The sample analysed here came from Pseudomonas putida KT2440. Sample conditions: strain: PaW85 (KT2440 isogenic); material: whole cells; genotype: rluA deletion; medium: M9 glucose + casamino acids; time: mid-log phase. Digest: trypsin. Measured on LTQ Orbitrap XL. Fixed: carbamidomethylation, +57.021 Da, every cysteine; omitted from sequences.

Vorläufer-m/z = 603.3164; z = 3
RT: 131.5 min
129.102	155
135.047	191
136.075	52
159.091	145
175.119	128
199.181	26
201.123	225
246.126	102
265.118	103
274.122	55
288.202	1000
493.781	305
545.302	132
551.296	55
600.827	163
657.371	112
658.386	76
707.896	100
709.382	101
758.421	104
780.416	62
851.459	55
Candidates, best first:
#1 EYTTLVDQRPVSMIR [99%]
Calculated monoisotopic mass: 1806.9298 Da
Precursor error: -1.4 ppm
Intensity explained: 62%
Backbone bonds with an ion: 8 of 14
Protein: Glutamate synthase [NADPH] large chain (gltB, Q88CV4)
Protein positions: 816-830
Species: Pseudomonas putida
Precursor neutral mass: 1806.927 Da
Identified fragments:
175.12 y1
288.20 y2
493.78 y8^2
551.30 y9^2
600.83 y10^2
657.37 y11^2
707.90 y12^2
758.42 y13^2
265.12 a2
136.08 imm Y